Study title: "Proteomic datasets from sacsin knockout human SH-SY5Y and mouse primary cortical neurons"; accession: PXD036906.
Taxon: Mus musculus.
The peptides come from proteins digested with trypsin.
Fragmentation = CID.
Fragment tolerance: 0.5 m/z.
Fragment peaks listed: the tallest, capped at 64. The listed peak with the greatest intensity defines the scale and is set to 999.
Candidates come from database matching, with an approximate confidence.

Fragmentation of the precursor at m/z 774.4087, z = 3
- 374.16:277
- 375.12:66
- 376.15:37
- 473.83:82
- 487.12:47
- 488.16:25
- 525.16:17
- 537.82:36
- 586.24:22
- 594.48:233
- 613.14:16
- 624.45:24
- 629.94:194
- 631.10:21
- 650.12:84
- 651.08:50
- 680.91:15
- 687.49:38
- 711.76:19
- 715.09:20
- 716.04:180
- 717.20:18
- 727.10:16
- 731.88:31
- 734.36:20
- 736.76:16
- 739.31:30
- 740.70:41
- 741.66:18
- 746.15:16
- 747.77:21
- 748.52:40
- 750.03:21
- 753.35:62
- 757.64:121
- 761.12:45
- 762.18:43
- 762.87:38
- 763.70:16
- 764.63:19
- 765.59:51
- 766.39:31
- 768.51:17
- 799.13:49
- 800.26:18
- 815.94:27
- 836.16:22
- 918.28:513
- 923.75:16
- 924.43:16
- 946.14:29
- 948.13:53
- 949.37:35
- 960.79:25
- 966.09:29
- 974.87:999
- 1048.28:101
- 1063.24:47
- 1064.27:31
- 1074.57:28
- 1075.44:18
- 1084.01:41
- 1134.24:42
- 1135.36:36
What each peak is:
m/z 374.16: y3
m/z 375.12: y3 13C
m/z 473.83: b7²⁺
m/z 487.12: y4
m/z 594.48: b9²⁺
m/z 629.94: b10²⁺
m/z 650.12: y5
m/z 716.04: b12²⁺
m/z 761.12: y6-NH3
m/z 799.13: b6
m/z 800.26: b6 13C
m/z 836.16: b14²⁺
m/z 918.28: b15²⁺
m/z 946.14: b7
m/z 948.13: y8
m/z 974.87: b16²⁺
m/z 1048.28: b17²⁺
m/z 1063.24: y9
m/z 1064.27: y9 13C
m/z 1134.24: y10
m/z 1135.36: y10 13C
Peptide call: [+229.1629]-LGNVDAFQLADGLQYIFAH
How sure: 0.99
Mods: a TMT 6/10/11-plex tag on the N-terminus; Error: -0.5 ppm; Bonds covered: 10 of 18; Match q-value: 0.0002; Organism: Mus musculus; Stretches of unproven order: L1-A6, Q8-L9, L13-Q14, A18-H19